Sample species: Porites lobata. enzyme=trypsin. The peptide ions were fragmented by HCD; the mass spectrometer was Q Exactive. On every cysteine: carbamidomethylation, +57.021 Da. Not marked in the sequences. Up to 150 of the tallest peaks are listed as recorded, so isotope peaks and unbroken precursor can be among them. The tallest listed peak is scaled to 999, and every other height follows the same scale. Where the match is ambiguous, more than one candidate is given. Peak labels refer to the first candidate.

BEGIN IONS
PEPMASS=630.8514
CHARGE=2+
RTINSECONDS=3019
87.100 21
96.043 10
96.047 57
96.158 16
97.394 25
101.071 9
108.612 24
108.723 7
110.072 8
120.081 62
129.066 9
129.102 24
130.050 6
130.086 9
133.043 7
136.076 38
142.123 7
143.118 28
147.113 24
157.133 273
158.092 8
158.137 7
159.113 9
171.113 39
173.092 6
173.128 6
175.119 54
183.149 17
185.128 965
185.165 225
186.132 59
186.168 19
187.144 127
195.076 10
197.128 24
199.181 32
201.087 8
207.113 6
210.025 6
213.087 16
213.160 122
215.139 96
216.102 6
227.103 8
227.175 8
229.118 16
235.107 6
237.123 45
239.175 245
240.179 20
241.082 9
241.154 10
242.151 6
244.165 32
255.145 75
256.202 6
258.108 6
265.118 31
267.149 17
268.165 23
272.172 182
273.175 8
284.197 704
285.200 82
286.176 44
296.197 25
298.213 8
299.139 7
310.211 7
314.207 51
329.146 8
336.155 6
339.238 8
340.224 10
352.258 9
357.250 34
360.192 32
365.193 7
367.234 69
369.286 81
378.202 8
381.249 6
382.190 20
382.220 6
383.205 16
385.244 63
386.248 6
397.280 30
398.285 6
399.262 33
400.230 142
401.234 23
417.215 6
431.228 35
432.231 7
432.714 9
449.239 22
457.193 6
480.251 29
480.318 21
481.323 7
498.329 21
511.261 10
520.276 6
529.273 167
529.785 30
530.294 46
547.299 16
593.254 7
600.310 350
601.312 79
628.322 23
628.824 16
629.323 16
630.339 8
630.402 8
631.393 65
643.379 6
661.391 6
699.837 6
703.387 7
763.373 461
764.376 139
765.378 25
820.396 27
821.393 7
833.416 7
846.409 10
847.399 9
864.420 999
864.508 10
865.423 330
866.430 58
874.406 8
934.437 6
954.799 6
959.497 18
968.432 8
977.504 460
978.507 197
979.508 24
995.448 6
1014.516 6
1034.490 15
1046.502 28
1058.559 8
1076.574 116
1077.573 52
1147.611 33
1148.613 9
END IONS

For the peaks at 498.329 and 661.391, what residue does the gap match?
The spacing comes out at 163.062. That corresponds to tyrosine (Y), residue mass 163.063.

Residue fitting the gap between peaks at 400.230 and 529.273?
Delta = 129.043; match: glutamate (E) (residue mass 129.043).

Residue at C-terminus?
R = arginine.

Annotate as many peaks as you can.
ion	m/z
y1	175.119
y2	272.172
y3	400.230
y4	529.273
y5	600.310
y6	763.373
y6^2	382.190
y7	864.420
y7^2	432.714
y8	977.504
y9	1076.574
y10	1147.611
b2	185.128
b3	284.197
b4	397.280
b5	498.329
b6	661.391
y1-NH3	158.092
y2-NH3	255.145
y3-H2O	382.220
y3-NH3	383.205
y4-H2O	511.261
y7-H2O	846.409
y7-NH3	847.399
y8-H2O	959.497
y8-H2O^2	480.251
y9-H2O	1058.559
y9-H2O^2	529.785
b5-H2O	480.318
b6-H2O	643.379
a2	157.133
a3	256.202
a4	369.286
int AV-CO	143.118
int AV	171.113
int AE-CO	173.092
int VI-CO	185.165
int IT-CO	187.144
int IT-H2O	197.128
int AE	201.087
int YA-CO	207.113
int VI	213.160
int IT	215.139
int YA	235.107
int TY-CO	237.123
int EQ	258.108
int TY	265.118
int VIT-H2O	296.197
int VIT	314.207
int AEQ	329.146
int TYA	336.155
int ITY-H2O	360.192
int ITY	378.202
int AVIT	385.244
int ITYA	449.239
Imm-Q	101.071
Imm-Y	136.076
a2 M+1	158.137
b2 M+1	186.132
int VI-CO M+1	186.168
y2 M+1	273.175
b3 M+1	285.200
int AVIT M+1	386.248
b4 M+1	398.285
y3 M+1	401.234
b5-H2O M+1	481.323
y5 M+1	601.312
y6 M+1	764.376
y6 M+2	765.378
y7 M+1	865.423
y7 M+2	866.430
y8 M+1	978.507
y8 M+2	979.508
y9 M+1	1077.573
y10 M+1	1148.613

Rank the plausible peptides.
LAVITYAEQPR (high)

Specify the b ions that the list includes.
b2, b3, b4, b5 and b6.

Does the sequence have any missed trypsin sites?
The peptide contains none.